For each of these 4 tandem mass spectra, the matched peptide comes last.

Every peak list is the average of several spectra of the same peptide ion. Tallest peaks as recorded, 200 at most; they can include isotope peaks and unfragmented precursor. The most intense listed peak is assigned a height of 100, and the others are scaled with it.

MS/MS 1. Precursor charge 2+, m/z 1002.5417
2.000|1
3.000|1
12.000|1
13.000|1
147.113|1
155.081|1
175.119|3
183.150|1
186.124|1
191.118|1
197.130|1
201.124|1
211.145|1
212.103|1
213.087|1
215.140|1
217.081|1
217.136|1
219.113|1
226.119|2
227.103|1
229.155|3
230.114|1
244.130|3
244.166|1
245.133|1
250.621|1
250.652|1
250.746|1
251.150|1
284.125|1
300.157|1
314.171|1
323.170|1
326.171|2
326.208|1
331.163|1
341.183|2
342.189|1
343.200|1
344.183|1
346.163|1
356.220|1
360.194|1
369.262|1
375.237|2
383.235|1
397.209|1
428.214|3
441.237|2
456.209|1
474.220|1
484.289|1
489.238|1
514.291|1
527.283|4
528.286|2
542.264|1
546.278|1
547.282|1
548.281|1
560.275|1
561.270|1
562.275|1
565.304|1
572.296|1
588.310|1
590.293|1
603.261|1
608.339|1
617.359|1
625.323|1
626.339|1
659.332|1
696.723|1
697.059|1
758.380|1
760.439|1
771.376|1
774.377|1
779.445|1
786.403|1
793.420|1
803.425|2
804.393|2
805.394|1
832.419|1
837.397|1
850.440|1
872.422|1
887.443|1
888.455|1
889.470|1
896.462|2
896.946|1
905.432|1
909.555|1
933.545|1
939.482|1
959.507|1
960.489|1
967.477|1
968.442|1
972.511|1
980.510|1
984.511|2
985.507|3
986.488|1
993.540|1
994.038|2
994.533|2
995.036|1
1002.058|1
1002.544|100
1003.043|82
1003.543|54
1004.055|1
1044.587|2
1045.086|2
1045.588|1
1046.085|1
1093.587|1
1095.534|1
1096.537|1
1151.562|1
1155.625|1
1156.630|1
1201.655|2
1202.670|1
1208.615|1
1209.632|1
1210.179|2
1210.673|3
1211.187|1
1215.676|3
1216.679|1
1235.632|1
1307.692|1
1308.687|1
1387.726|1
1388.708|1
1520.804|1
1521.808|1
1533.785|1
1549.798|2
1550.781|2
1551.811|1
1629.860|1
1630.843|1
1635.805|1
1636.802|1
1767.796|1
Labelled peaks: 175.119 y1 | 375.237 y3 | 617.359 y5 | 803.425 y7 | 1095.534 y9 | 548.281 y9(2+) | 1208.615 y10 | 1307.692 y11 | 1520.804 y13 | 1635.805 y14 | 896.462 y15(2+) | 369.262 b3 | 484.289 b4 | 909.555 b8 | 1201.655 b10 | 1387.726 b12 | 1629.860 b14 | 786.403 y7-17 | 779.445 b7-17 | 850.440 b15-17(2+) | 993.540 precursor-18(2+) | 994.038 precursor-17(2+) | 1002.544 precursor(2+) | 300.157 int(GEL) | 428.214 int(DNVV) | 994.533 precursor-17(2+) iso1 | 995.036 precursor-17(2+) iso2 | 1003.043 precursor(2+) iso1 | 1003.543 precursor(2+) iso2 | 1004.055 precursor(2+) iso3 | 1096.537 y9 iso1 | 1202.670 b10 iso1 | 1209.632 y10 iso1 | 1308.687 y11 iso1 | 1388.708 b12 iso1 | 1521.808 y13 iso1 | 1630.843 b14 iso1 | 1636.802 y14 iso1
Peptide candidates:
- VLRDNVVIYEGELESLR - almost certain

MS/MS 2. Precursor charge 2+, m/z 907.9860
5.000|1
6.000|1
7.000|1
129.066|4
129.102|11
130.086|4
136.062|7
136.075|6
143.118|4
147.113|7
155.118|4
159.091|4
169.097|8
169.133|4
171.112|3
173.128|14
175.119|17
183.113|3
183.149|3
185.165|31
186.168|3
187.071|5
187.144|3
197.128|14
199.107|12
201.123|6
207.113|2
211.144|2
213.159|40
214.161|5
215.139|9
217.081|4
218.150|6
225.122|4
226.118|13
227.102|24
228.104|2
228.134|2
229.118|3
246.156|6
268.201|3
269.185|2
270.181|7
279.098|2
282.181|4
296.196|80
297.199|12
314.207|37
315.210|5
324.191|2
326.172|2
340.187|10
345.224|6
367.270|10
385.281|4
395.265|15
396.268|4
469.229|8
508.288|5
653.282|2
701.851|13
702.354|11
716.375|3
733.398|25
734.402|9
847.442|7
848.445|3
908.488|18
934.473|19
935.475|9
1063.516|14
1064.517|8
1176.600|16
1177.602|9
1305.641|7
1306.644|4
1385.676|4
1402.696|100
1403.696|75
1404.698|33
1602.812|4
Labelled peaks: 175.119 y1 | 246.156 y2 | 345.224 y3 | 508.288 y4 | 733.398 y6 | 847.442 y7 | 934.473 y8 | 1063.516 y9 | 1176.600 y10 | 1305.641 y11 | 1402.696 y12 | 701.851 y12(2+) | 1602.812 y14 | 213.159 b2 | 314.207 b3 | 716.375 y6-17 | 1385.676 y12-17 | 296.196 b3-18 | 395.265 b4-18 | 185.165 a2 | 143.118 int(VA-28) | 169.133 int(VP-28) | 171.112 int(VA) | 173.128 int(TV-28) | 183.113 int(TV-18) | 187.144 int(LT-28) | 197.128 int(VP) | 199.107 int(PE-28) | 201.123 int(TV) | 215.139 int(LT) | 217.081 int(ES) | 226.118 int(PQ) | 227.102 int(PE) | 326.172 int(VPE) | 340.187 int(PEL) | 469.229 int(PELE) | 136.075 imm Y | 186.168 a2 iso1 | 214.161 b2 iso1 | 228.104 int(PE) iso1 | 297.199 b3-18 iso1 | 315.210 b3 iso1 | 396.268 b4-18 iso1 | 702.354 y12(2+) iso1 | 734.402 y6 iso1 | 848.445 y7 iso1 | 935.475 y8 iso1 | 1064.517 y9 iso1 | 1177.602 y10 iso1 | 1306.644 y11 iso1 | 1403.696 y12 iso1 | 1404.698 y12 iso2
Peptide candidates:
- VLTVPELESNPQYVAR - almost certain

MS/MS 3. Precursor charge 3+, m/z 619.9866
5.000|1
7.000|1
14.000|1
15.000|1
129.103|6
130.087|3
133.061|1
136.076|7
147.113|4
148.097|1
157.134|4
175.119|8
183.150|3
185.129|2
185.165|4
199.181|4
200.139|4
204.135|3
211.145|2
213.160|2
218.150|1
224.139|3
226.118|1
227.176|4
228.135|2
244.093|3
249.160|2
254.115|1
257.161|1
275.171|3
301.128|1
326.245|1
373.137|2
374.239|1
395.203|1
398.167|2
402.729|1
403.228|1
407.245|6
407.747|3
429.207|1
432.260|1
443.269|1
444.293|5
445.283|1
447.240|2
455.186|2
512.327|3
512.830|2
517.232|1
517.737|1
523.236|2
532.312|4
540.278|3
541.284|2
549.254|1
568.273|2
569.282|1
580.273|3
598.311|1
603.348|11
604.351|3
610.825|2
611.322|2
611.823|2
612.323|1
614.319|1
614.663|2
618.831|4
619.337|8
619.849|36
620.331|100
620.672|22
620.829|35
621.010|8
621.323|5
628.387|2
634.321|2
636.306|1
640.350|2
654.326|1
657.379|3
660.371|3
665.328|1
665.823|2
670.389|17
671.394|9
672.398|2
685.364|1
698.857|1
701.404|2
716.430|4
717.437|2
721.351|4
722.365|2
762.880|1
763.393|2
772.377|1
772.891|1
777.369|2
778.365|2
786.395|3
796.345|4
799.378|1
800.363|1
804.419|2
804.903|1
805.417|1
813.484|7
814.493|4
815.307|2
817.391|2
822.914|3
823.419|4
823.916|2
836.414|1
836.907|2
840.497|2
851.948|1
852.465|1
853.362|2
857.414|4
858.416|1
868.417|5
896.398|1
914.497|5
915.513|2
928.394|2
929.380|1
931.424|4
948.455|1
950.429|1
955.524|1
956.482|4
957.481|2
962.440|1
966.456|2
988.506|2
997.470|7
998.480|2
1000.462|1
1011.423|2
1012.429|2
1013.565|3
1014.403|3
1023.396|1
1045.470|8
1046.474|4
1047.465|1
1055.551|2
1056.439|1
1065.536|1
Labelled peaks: 147.113 y1 | 204.135 y2 | 275.171 y3 | 374.239 y4 | 445.283 y5 | 532.312 y6 | 603.348 y7 | 716.430 y8 | 813.484 y9 | 407.245 y9(2+) | 395.203 b4 | 654.326 b7 | 817.391 b8 | 931.424 b10 | 1045.470 b11 | 523.236 b11(2+) | 130.087 y1-17 | 257.161 y3-18 | 636.306 b7-18 | 799.378 b8-18 | 129.103 a2 | 614.319 precursor-17(3+) | 228.135 int(VAG) | 136.076 imm Y | 407.747 y9(2+) iso1 | 604.351 y7 iso1 | 614.663 precursor-17(3+) iso1 | 717.437 y8 iso1 | 814.493 y9 iso1 | 1046.474 b11 iso1 | 1047.465 b11 iso2
Peptide candidates:
- VGTHGTTYGGNPLASAVAGK - almost certain

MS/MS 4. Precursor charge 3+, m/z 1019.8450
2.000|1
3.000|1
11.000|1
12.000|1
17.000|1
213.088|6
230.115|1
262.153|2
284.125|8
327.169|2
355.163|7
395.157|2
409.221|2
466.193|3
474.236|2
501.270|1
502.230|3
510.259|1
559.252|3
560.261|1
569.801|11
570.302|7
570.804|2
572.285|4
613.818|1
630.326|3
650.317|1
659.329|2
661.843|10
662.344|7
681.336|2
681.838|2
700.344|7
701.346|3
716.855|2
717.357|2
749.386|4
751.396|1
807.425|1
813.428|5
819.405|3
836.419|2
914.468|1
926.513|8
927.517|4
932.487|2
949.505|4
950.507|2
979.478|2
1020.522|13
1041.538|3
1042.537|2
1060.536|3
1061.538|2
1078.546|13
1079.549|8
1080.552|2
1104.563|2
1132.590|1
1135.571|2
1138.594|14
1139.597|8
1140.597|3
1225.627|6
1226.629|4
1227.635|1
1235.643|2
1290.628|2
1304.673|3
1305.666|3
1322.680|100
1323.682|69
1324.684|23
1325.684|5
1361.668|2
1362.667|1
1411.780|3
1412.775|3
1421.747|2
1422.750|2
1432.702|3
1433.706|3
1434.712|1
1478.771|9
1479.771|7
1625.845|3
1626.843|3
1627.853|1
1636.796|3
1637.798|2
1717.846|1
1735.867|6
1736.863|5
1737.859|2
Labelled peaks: 262.153 y2 | 409.221 y3 | 572.285 y4 | 700.344 y5 | 813.428 y6 | 926.513 y7 | 1041.538 y8 | 1138.594 y9 | 569.801 y9(2+) | 1225.627 y10 | 1322.680 y11 | 661.843 y11(2+) | 1421.747 y12 | 1478.771 y13 | 1625.845 y14 | 501.270 b5 | 749.386 b7 | 836.419 b8 | 949.505 b9 | 1078.546 b10 | 1290.628 b12 | 1361.668 b13 | 681.336 b13(2+) | 1432.702 b14 | 716.855 b14(2+) | 1636.796 b16 | 1735.867 b17 | 1304.673 y11-18 | 1060.536 b10-18 | 1717.846 b17-18 | 213.088 int(PD) | 284.125 int(PDA) | 355.163 int(PDAA) | 502.230 int(PDAAF) | 510.259 int(PSPDL) | 559.252 int(PDAAFG) | 560.261 int(PDAAFG) iso1 | 570.302 y9(2+) iso1 | 570.804 y9(2+) iso2 | 662.344 y11(2+) iso1 | 681.838 b13(2+) iso1 | 701.346 y5 iso1 | 717.357 b14(2+) iso1 | 927.517 y7 iso1 | 950.507 b9 iso1 | 1042.537 y8 iso1 | 1061.538 b10-18 iso1 | 1079.549 b10 iso1 | 1080.552 b10 iso2 | 1139.597 y9 iso1 | 1140.597 y9 iso2 | 1226.629 y10 iso1 | 1227.635 y10 iso2 | 1305.666 y11-18 iso1 | 1323.682 y11 iso1 | 1324.684 y11 iso2 | 1325.684 y11 iso3 | 1362.667 b13 iso1 | 1422.750 y12 iso1 | 1433.706 b14 iso1 | 1434.712 b14 iso2 | 1479.771 y13 iso1 | 1626.843 y14 iso1 | 1627.853 y14 iso2 | 1637.798 b16 iso1 | 1736.863 b17 iso1 | 1737.859 b17 iso2
Peptide candidates:
- VGDKTTFSLEPDAAFGVPSPDLIQYFSR - almost certain

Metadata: The origin of the sample is Escherichia coli. Fragment ions were generated by HCD.